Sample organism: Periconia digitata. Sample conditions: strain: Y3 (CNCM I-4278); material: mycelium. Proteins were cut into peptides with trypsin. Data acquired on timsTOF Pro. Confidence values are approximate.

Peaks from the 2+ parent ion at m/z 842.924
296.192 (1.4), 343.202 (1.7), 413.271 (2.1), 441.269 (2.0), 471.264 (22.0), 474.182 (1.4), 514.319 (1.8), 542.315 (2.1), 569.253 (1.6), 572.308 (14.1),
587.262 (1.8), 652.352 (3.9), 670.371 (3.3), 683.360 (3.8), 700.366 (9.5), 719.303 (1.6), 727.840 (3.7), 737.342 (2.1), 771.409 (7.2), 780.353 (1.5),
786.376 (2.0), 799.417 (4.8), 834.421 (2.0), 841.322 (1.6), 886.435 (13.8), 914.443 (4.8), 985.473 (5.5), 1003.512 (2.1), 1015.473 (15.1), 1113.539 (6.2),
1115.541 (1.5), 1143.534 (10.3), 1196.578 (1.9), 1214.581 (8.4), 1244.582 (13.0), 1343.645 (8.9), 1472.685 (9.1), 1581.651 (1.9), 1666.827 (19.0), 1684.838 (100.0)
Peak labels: {"413.27": "a4", "441.27": "b4", "471.26": "y5", "474.18": "int(TQED)", "514.32": "a5", "542.32": "b5", "572.31": "y6", "652.35": "b6-H2O", "670.37": "b6", "700.37": "y7", "727.84": "y14-H2O++", "771.41": "y8", "786.38": "y15++", "799.42": "b7", "834.42": "prec-NH3++", "886.44": "y9", "914.44": "b8", "985.47": "b9", "1015.47": "y10", "1113.54": "b10", "1143.53": "y11", "1196.58": "b11-H2O", "1214.58": "b11", "1244.58": "y12", "1343.65": "y13", "1472.69": "y14", "1684.84": "prec"}
Top candidate: LVEVTQEDAQTPGAAR
Match confidence: 99%
PTMs: none; Molecular formula: C70H117N21O27; Calculated mass: 1683.8428 Da; Explained intensity: 87%; Bond coverage: 11 of 15; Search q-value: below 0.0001; Species: Periconia digitata; Measured neutral mass: 1683.833 Da